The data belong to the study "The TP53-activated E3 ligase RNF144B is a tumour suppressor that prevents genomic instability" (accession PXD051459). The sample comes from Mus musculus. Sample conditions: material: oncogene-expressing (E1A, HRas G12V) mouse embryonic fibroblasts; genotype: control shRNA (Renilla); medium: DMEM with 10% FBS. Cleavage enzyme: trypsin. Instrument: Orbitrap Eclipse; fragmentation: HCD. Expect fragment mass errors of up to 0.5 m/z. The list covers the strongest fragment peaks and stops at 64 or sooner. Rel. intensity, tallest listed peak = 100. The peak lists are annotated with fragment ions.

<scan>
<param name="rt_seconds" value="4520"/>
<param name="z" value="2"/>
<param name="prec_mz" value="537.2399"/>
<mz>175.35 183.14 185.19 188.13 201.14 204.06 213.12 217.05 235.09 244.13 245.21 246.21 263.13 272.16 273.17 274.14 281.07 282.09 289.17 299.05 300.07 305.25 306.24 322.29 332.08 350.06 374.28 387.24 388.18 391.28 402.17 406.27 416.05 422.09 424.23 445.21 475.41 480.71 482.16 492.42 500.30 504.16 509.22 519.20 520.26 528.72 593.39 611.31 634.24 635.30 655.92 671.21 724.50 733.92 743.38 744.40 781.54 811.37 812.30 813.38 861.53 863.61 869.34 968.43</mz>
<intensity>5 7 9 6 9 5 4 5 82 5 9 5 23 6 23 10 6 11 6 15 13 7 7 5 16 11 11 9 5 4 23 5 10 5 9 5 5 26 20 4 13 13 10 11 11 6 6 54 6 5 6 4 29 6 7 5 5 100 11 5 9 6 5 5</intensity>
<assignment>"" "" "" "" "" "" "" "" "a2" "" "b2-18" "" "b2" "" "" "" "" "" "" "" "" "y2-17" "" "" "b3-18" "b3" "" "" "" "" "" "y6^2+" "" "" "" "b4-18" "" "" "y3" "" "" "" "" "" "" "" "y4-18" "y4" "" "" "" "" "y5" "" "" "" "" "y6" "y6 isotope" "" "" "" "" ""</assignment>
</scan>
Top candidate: DFSLEC(+57.02)FR
Confidence in the match: 99%
Alternative assignments: none in contention
Modifications: carbamidomethylation on C6; Chemical formula: C47H68N12O15S; Precursor mass error: +0.4 ppm; Taxon: Mus musculus; Stretches of unproven order: D1-F2, C6-R8